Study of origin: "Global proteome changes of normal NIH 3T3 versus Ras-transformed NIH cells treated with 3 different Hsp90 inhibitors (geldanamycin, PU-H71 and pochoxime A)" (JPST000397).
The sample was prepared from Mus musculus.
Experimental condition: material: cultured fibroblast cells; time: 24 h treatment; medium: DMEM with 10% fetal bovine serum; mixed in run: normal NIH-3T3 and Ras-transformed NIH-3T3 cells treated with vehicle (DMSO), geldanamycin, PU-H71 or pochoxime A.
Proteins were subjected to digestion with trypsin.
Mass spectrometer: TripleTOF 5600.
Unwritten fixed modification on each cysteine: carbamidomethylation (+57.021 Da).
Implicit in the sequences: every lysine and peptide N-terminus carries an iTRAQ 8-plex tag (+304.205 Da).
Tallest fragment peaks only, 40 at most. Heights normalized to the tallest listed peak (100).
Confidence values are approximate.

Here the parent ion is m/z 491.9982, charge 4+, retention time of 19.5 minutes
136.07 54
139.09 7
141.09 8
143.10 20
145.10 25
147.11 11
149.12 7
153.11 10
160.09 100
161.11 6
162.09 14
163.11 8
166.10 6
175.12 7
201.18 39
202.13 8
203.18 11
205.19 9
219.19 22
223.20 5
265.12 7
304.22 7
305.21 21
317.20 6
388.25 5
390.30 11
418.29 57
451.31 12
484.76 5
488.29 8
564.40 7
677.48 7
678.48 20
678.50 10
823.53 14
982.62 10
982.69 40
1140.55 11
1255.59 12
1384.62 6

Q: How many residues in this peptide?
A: Peptide length = 11 residues.

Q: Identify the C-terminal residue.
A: It is arginine (R).

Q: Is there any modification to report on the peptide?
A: None to report.

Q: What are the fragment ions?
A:
- 175.12: y1 +R
- 484.76: y5^2+
- 1140.55: y7 +GD
- 1255.59: y8 +D
- 1384.62: y9 +E
- 418.29: b1 +I
- 390.30: a1
- 136.07: imm Y
- 305.21: intact tag

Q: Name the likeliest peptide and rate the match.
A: IYEDGDDDMKR
P(correct): 99%

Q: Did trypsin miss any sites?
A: 1 in total, after K10.